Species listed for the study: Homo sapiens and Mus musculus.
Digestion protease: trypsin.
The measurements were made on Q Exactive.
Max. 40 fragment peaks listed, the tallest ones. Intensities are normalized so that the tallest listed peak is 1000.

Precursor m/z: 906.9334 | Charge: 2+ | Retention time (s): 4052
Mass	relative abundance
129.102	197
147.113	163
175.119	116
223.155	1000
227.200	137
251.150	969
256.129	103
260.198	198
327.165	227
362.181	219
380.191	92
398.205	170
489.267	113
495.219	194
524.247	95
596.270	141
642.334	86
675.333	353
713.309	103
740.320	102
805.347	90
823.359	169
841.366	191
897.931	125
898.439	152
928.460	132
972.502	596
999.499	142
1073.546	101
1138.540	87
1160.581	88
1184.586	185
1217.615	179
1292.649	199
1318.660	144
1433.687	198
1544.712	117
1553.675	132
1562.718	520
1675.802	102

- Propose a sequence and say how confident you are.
  #1 HIEDTGSTPSIGENDLK - near certain, 99%

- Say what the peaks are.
  129.102: y1-H2O
147.113: y1
223.155: a2
251.150: b2
260.198: y2
362.181: b3-H2O
380.191: b3
489.267: y4
495.219: b4
596.270: b5
675.333: y6
740.320: b7
823.359: b8-H2O
841.366: b8
897.931: prec-H2O^2
898.439: prec-H2O^2 isotope
972.502: y9
1073.546: y10
1138.540: b11
1160.581: y11
1217.615: y12
1318.660: y13
1433.687: y14
1544.712: y15-H2O
1553.675: b15
1562.718: y15
1675.802: y16

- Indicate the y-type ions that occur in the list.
  y1, y2, y4, y6, y9, y10, y11, y12, y13, y14, y15 and y16.

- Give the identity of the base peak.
  Identity of m/z 223.155: a2 - the first 2 residues (HI), charge 1+, minus CO.

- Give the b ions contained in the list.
  b2, b3, b4, b5, b7, b8, b11 and b15.

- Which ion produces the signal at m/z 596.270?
  The ion observed at m/z 596.270 is b5. It represents the first 5 residues (HIEDT), charge 1+.